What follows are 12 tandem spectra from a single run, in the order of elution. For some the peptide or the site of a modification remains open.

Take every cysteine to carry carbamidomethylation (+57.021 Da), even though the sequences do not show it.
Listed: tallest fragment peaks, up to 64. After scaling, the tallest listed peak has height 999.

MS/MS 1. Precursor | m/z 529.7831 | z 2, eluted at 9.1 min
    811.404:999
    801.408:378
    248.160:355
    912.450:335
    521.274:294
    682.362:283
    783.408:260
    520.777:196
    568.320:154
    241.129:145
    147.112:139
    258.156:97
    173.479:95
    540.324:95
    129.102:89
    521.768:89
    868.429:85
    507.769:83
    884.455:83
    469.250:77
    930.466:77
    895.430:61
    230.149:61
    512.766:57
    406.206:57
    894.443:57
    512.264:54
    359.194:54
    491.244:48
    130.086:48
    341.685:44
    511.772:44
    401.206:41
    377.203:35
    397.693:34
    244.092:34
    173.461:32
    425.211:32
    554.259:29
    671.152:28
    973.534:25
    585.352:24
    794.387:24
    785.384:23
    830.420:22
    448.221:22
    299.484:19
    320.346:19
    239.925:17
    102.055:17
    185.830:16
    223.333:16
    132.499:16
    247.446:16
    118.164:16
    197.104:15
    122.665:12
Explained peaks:
imm E 102.055
y1-18 129.102
y1-17 130.086
y1 147.112
y2-18 230.149
b2-17 241.129
internal NE 244.092
y2 248.160
b2 258.156
b6^2+ 341.685
y3-18 359.194
y3 377.203
b7-17^2+ 397.693
y7^2+ 401.206
b7^2+ 406.206
internal PNVN 425.211
b8-17^2+ 448.221
b4 469.250
y4 491.244
parent-18^2+ 520.777
parent-17^2+ 521.274
a5 540.324
internal PNVNE 554.259
b5 568.320
b6 682.362
a7 783.408
y7 801.408
b7 811.404
a8 884.455
b8-18 894.443
b8-17 895.430
b8 912.450
Best hit: TRPNVNETK (prob. 99%)
Chemical formula: C43H75N15O16; Bonds covered: 6 of 8; Termini: one end was not made by the enzyme

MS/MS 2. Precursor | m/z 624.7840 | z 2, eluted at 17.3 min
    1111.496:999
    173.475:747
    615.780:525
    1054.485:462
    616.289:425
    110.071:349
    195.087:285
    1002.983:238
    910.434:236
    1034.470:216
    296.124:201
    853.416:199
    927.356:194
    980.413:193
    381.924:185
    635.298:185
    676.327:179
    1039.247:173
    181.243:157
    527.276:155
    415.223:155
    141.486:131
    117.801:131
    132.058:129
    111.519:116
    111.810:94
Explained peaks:
imm H 110.071
b2 195.087
parent-18^2+ 615.780
y7 853.416
y8 910.434
y9-17 980.413
y10 1054.485
y11 1111.496
Best hit: HGGSGSSVEEFR (prob. 85%); other (prob. 15%)
Chemical formula: C51H77N17O20; Bonds covered: 4 of 11; Termini: one end was not made by the enzyme

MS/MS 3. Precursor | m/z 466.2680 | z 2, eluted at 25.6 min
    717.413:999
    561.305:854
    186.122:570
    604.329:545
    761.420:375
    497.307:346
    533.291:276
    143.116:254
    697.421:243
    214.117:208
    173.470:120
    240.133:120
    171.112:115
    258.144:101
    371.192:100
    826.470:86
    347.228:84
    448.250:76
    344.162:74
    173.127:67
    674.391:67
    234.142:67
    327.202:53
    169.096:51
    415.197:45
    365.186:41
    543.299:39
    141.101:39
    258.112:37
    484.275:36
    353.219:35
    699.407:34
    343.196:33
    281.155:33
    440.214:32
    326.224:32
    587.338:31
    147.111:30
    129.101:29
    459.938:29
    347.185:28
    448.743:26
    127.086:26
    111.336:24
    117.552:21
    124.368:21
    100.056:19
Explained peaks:
y1-18 129.101
y1 147.111
a2 186.122
b2 214.117
y2 234.142
y5-18^2+ 258.144
b3 327.202
y3 347.228
internal IAGE 371.192
y5 533.291
y6 604.329
y7-18 699.407
y7 717.413
Best hit: NVIAGELSK as its M+1 isotope (prob. 99%)
Chemical formula: C40H71N11O14; Bonds covered: 6 of 8

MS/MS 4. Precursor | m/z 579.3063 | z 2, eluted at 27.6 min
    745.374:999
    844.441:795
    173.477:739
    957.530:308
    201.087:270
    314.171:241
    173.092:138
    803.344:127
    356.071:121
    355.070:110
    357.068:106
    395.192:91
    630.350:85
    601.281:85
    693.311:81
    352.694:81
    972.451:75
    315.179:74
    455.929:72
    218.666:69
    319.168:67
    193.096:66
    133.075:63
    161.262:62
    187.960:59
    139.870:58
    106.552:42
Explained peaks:
a2 173.092
b2 201.087
b3 314.171
y6 630.350
y7 745.374
y8 844.441
y9 957.530
Best hit: AEIVN[+0.9840]GLSEPK (prob. 85%); other (prob. 15%)
Chemical formula: C50H84N12O19; Bonds covered: 4 of 10

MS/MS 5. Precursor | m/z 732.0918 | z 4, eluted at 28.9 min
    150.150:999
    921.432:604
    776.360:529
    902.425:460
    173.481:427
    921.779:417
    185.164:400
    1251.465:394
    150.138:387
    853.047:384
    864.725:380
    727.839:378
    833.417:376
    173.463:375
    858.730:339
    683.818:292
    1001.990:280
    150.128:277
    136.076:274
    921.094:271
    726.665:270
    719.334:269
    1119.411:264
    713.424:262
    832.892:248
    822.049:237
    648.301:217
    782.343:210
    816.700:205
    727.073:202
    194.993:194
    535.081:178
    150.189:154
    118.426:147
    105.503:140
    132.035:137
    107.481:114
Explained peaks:
imm Y 136.076
y12^2+ 648.301
y13^2+ 683.818
y14^2+ 719.334
y15^2+ 776.360
y16^2+ 832.892
y26^3+ 921.094
y26^3+ isotope 921.432
Best hit: YGIQTEHSSEQLNAASEADKETTDATK as its M+1 isotope (prob. 60%); other (prob. 40%)

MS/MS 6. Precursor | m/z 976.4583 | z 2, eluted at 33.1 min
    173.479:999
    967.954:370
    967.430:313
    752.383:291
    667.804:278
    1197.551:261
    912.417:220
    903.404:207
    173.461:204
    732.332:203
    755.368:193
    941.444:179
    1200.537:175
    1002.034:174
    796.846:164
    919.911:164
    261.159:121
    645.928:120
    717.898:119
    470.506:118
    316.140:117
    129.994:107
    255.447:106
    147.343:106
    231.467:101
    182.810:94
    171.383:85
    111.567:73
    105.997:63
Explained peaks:
b2 261.159
y11^2+ 667.804
y12^2+ 732.332
y6 752.383
b6 755.368
y13^2+ 796.846
b15^2+ 903.404
y7 912.417
y15^2+ 919.911
b8 941.444
parent-17^2+ 967.954
y10 1197.551
b10 1200.537
Best hit: IFVEEHGEVCPANWHK (prob. 99%)
Chemical formula: C88H126N24O25S; Bonds covered: 10 of 15; Termini: one end was not made by the enzyme

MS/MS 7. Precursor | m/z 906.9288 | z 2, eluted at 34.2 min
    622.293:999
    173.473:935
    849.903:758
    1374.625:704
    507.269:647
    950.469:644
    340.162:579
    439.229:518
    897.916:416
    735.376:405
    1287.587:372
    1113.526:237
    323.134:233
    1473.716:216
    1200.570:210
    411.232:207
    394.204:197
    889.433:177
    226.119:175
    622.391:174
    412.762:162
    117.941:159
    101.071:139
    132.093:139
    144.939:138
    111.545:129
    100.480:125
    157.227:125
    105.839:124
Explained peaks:
imm Q 101.071
internal PQ 226.119
b3-17 323.134
b3 340.162
a4 411.232
b4 439.229
y4 507.269
y5 622.293
y6 735.376
y15^2+ 849.903
parent-18^2+ 897.916
y8 950.469
y9 1113.526
y10 1200.570
y11 1287.587
y12 1374.625
y13 1473.716
Best hit: NPQVSSSYSQIN[+0.9840]AFNR (prob. 98%)
Chemical formula: C77H117N23O28; Bonds covered: 10 of 15

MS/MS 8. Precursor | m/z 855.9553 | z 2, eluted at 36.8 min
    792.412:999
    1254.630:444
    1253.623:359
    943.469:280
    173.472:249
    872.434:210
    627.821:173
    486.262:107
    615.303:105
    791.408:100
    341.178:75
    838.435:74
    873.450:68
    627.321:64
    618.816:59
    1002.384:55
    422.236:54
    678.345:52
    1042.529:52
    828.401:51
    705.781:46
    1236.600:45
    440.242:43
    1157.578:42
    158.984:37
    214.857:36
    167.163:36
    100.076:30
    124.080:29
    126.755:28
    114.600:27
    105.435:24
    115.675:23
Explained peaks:
b5-18 440.242
y4 486.262
y5 615.303
y12-17^2+ 618.816
y12^2+ 627.321
y8 872.434
y9 943.469
y10 1042.529
y12-17 1236.600
y12 1253.623
y12 isotope 1254.630
Best hit: LGVSTPNVAGTVEPVDR (prob. 90%)
Chemical formula: C73H123N21O26; Bonds covered: 6 of 16; Termini: one end was not made by the enzyme

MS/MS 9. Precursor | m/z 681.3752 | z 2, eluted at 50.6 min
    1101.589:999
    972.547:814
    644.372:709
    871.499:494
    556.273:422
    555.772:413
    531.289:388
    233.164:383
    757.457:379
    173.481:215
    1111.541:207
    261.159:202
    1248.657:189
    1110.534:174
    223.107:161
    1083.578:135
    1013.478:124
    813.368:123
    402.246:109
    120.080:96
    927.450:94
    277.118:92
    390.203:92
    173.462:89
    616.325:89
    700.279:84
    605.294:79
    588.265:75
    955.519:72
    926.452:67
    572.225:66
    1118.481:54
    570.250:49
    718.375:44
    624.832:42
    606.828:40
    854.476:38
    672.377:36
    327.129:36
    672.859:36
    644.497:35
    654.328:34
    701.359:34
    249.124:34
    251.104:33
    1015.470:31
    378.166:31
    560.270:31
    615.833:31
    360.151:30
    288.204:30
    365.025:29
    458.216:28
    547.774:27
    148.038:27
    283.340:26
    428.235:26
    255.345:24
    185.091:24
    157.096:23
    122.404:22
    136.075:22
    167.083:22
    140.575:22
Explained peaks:
imm F 120.080
a2 233.164
internal FE-28 249.124
b2 261.159
internal FE 277.118
y2 288.204
internal FET 378.166
b3 390.203
y3 402.246
y4 531.289
b5-17 588.265
b5 605.294
y10-18^2+ 615.833
y10-17^2+ 616.325
y10^2+ 624.832
y5 644.372
parent-17^2+ 672.859
b6 718.375
y6 757.457
y7-17 854.476
y7 871.499
y8-17 955.519
y8 972.547
y9-18 1083.578
y9 1101.589
y10 1248.657
Best hit: IFETNLIENLR (prob. 99%)
Chemical formula: C61H100N16O19; Bonds covered: 9 of 10; Termini: one end was not made by the enzyme

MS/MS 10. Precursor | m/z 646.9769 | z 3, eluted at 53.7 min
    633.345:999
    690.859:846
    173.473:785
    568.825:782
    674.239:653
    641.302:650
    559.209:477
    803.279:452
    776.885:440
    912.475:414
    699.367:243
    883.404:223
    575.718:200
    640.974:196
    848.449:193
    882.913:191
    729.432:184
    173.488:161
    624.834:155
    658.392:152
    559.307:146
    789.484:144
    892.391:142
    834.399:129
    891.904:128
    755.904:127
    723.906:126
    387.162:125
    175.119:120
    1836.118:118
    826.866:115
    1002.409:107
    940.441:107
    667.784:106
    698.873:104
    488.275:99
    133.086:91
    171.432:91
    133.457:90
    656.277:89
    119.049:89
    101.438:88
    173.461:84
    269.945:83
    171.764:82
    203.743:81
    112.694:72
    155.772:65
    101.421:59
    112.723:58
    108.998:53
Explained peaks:
y1 175.119
b3 387.162
b5 559.209
y10^2+ 568.825
b10^2+ 575.718
y11-17^2+ 624.834
y11^2+ 633.345
parent-18^3+ 640.974
parent-17^3+ 641.302
b12^2+ 667.784
b6 674.239
y12^2+ 690.859
y14^2+ 776.885
b7 803.279
y15^2+ 834.399
b16^2+ 882.913
y16-17^2+ 883.404
y16^2+ 891.904
Best hit: RDDGDDEPVEIAFIGLR with a sodium ion in place of a proton (+21.982 Da) (unlocalised) (prob. 90%)

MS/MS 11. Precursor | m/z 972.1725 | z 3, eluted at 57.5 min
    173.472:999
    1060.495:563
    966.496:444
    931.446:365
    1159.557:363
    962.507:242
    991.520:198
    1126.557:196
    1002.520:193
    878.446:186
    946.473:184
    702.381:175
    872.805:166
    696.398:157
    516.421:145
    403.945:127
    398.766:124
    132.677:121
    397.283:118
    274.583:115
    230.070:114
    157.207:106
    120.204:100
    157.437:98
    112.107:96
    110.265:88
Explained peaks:
y6 702.381
y8 931.446
b8 946.473
y9 1060.495
y10 1159.557
Best hit: LVM[+15.9949]IENMVKPEEVLIVENDEGEIVR as its M+1 isotope (prob. 35%); LVMIENM[+15.9949]VKPEEVLIVENDEGEIVR as its M+1 isotope (prob. 20%); other (prob. 45%)
The doubt is over which residue is modified.

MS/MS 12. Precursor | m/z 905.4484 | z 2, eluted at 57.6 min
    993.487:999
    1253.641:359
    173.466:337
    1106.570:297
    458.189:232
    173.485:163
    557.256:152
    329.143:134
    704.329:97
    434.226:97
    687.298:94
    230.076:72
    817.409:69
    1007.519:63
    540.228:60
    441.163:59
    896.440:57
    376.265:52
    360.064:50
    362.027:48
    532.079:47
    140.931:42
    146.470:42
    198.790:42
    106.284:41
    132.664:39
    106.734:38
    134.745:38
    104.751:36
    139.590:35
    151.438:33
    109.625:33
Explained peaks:
b2 230.076
b3 329.143
y4 434.226
b4-17 441.163
b4 458.189
b5-17 540.228
b5 557.256
b6-17 687.298
b6 704.329
b7 817.409
y8 896.440
y9 993.487
y10 1106.570
y11 1253.641
Best hit: NN[+0.9840]VEVFLPTDFVTADK (prob. 90%); N[+0.9840]NVEVFLPTDFVTADK (prob. 5%)
The doubt is over which residue is modified.
Chemical formula: C82H124N18O28; Bonds covered: 8 of 15

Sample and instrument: Species: Schizosaccharomyces japonicus. Sample conditions: material: vegetative cells; genotype: Pab2-TurboID fusion; treatment: bait: Pab2-TurboID proximity labeling; extract: streptavidin enrichment of biotinylated proteins. The protease here was trypsin. Mass spectrometer: Orbitrap Fusion. Fragmentation method: HCD.